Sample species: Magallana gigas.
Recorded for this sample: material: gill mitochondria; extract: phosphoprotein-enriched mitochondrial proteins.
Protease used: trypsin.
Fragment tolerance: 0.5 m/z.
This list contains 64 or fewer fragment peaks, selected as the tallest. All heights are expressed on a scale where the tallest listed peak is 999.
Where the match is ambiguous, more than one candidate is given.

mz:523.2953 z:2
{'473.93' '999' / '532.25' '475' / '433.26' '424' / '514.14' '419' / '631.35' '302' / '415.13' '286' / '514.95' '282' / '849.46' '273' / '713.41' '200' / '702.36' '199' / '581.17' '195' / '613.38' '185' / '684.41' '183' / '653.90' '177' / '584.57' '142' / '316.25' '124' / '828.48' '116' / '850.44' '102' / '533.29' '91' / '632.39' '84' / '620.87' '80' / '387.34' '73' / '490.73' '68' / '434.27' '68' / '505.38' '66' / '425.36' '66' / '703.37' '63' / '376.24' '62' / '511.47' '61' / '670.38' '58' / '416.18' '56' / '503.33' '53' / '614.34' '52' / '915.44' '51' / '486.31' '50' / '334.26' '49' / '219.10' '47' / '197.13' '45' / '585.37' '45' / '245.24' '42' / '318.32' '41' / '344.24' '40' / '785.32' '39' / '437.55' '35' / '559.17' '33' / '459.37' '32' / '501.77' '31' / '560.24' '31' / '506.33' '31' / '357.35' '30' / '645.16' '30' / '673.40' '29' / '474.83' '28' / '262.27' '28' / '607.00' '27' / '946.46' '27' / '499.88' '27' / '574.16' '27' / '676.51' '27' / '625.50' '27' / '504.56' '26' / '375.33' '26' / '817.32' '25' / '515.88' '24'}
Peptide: VPFAVVGSNR [0.99]
Formula: C47H76N14O13; Calculated monoisotopic mass: 1044.5716 Da; Error: +4.2 ppm; Neutral mass: 1044.576 Da; Residues whose order the peaks leave open: S8-R10
Explained peaks: 197.13 [b2], 316.25 [a3 or y6^2], 344.24 [b3], 376.24 [y3], 415.13 [b4], 433.26 [y4], 434.27 [y4 iso1], 473.93 [y9^2], 486.31 [a5], 514.14 [precursor-18^2], 532.25 [y5], 533.29 [y5 iso1], 613.38 [b6], 631.35 [y6], 632.39 [y6 iso1], 670.38 [b7], 684.41 [y7-18], 702.36 [y7], 703.37 [y7 iso1], 849.46 [y8], 850.44 [y8 iso1], 946.46 [y9]